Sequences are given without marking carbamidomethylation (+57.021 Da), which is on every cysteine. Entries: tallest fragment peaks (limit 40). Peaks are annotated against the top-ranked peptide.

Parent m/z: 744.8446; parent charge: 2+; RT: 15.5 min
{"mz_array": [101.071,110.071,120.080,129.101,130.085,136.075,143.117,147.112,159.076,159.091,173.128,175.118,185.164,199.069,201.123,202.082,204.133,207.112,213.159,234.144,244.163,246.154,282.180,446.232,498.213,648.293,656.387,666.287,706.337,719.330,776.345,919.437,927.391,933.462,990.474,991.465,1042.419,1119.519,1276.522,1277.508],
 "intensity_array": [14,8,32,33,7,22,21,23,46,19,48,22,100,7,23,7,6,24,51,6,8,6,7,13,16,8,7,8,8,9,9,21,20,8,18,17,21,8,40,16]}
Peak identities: y(1) at 147.112, y(2) at 234.144, y(6) at 666.287, y(8) at 927.391, y(9) at 1042.419, y(11) at 1276.522, b(2) at 213.159, y(1)-H2O at 129.101, y(1)-NH3 at 130.085, y(6)-H2O at 648.293, b(3)-H2O at 282.180, a(2) at 185.164, int(IS-CO) at 173.128, int(IS) at 201.123, immonium F at 120.080
Candidate: VISFDFNTTDDSK
Estimated probability: 99%
Modified residues: none
Calculated mass: 1487.6780 Da
Share of listed intensity explained: 54%
Bond coverage: 6 of 12
Measured neutral mass: 1487.675 Da
Residues whose order the peaks leave open: V1-I2, S3-F4, F6-N7, T8-D11

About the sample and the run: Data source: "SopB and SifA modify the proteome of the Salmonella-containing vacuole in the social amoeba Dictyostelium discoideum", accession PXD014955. Species listed for the study: Dictyostelium discoideum and Salmonella enterica subsp. enterica serovar Typhimurium str. 14028S. The study asks how the Salmonella Typhimurium effectors SopB and SifA remodel the Salmonella-containing vacuole in the amoeba Dictyostelium discoideum. Fractions enriched in the vacuoles were isolated from amoebae infected with wild-type, sopB or sifA bacteria and analysed by gel-fractionated shotgun proteomics. Sample conditions: fraction: gel slice 2. The digestion used trypsin. For these measurements the instrument was Q Exactive and fragmentation was done by HCD.